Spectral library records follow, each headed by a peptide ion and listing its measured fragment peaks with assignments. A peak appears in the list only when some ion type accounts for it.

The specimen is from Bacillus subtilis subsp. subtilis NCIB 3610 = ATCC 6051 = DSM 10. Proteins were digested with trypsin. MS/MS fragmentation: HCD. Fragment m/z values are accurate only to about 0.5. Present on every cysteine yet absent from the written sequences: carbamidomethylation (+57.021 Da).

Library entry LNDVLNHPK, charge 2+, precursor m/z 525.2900
1. (226.14,22) = y2-H2O
2. (228.14,59) = b2
3. (244.17,88) = y2
4. (248.18,26) = y4^2
5. (326.12,37) = b3-NH3
6. (343.16,77) = b3
7. (363.07,23) = y3-H2O
8. (381.37,49) = y3
9. (442.18,21) = b4
10. (468.71,25) = y8^2
11. (495.17,45) = y4
12. (608.24,100) = y5
13. (609.32,29) = y5 isotope
14. (707.32,62) = y6
15. (708.43,19) = y6 isotope
16. (822.28,95) = y7
17. (823.26,29) = y7 isotope
18. (936.33,51) = y8
Assignment confidence: 99%